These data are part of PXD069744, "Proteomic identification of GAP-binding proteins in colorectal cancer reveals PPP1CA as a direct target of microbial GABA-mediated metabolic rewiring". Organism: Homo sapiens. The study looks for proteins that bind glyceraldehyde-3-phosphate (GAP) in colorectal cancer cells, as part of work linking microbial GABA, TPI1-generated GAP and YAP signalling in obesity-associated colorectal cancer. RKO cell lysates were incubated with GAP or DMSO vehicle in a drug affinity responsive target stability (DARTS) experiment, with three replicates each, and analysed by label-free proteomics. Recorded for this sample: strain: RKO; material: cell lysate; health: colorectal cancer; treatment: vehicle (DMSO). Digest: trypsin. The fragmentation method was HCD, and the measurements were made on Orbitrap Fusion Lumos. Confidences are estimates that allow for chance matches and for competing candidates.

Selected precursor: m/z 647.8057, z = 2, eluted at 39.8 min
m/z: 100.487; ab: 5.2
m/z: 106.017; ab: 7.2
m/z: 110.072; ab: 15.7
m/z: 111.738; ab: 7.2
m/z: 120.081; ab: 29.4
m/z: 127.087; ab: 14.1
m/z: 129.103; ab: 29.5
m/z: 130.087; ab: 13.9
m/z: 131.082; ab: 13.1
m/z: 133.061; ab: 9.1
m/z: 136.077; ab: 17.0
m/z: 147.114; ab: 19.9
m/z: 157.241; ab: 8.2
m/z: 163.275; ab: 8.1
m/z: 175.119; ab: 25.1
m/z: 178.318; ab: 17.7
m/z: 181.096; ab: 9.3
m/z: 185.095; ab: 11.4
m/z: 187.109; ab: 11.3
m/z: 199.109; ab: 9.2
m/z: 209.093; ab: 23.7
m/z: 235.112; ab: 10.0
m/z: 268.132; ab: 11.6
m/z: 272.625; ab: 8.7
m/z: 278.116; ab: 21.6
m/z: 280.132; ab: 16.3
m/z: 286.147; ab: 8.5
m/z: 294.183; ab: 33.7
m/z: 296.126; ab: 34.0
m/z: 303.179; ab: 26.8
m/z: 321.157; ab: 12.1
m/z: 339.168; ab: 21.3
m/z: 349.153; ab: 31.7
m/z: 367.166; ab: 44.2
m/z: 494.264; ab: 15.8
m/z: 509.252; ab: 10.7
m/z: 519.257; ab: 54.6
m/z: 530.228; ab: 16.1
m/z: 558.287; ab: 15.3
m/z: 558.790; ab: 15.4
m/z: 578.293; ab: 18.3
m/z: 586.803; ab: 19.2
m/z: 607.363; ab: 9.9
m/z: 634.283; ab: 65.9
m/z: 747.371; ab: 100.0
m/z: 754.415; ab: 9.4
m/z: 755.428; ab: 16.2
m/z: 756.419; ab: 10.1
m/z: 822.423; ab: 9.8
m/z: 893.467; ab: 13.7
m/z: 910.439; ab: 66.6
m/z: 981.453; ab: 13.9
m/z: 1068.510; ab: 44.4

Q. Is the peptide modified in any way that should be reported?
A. Nope.

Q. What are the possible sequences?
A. EPSAYLDSEQR
Certainty: 99%

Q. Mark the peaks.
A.
  175.119 y1
  303.179 y2
  519.257 y4
  634.283 y5
  747.371 y6
  910.439 y7
  981.453 y8
  1068.510 y9
  286.147 y2-NH3
  209.093 b2-H2O
  296.126 b3-H2O
  367.166 b4-H2O
  530.228 b5-H2O
  199.109 a2
  185.095 internal PS
  235.112 internal AY
  136.077 immonium Y